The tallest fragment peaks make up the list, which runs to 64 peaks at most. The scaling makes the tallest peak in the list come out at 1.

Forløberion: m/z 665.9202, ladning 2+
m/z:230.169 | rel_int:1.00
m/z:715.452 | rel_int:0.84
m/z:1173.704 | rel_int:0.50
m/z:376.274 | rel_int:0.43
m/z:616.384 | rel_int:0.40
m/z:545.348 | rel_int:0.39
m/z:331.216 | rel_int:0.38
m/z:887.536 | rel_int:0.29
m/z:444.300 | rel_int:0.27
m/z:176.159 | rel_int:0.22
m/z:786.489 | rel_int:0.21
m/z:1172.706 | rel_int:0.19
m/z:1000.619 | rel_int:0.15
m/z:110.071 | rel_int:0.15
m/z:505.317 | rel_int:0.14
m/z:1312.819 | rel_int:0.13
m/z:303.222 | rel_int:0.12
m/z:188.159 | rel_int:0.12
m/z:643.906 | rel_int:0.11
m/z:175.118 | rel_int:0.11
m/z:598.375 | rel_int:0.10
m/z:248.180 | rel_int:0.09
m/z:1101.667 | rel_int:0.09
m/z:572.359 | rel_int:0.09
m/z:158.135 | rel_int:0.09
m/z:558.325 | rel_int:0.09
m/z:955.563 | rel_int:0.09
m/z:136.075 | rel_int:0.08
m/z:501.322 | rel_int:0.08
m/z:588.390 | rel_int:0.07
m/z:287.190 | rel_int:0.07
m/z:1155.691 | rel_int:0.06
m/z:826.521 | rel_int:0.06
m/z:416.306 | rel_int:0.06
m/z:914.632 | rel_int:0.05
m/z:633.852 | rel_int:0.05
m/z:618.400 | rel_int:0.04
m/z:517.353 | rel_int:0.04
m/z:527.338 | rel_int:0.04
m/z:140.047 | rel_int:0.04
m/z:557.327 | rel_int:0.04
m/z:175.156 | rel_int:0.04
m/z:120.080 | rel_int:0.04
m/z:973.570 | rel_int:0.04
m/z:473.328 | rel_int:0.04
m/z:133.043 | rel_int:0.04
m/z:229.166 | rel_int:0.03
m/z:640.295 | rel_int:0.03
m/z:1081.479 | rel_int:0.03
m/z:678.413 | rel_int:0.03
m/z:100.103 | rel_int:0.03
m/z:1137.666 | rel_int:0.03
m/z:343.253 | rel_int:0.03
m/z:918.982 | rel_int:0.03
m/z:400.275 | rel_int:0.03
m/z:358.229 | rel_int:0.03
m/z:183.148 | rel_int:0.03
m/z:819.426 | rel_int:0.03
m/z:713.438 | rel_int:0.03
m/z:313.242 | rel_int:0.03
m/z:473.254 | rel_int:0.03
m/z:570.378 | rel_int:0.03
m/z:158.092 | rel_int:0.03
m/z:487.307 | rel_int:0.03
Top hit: [TMT6plex]-TLTAPLEK[TMT6plex]
Match confidence: confident
Mods: a TMT 6/10/11-plex tag on the N-terminus and a TMT 6/10/11-plex tag on K8 | Molecular formula: C55[13C]8H109N11[15N]2O17 | Precursor neutral mass: 1329.826 Da | Order not shown by the fragments: none
Labelled peaks:
  230.17 intact tag
  303.22 a1
  331.22 b1
  358.23 y4^2+
  376.27 y1
  416.31 a2
  444.30 b2
  487.31 y2-H2O
  505.32 y2
  517.35 a3
  527.34 b3-H2O
  545.35 b3
  588.39 a4
  598.38 b4-H2O
  616.38 b4
  618.40 y3
  713.44 b5
  715.45 y4
  786.49 y5
  826.52 b6
  887.54 y6
  955.56 b7
  1000.62 y7

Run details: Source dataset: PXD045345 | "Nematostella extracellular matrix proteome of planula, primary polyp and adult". Derived from Nematostella vectensis. Recorded for this sample: material: decellularized mesoglea (extracellular matrix). Enzymatic digestion was performed using trypsin. The instrument in this experiment was Q Exactive.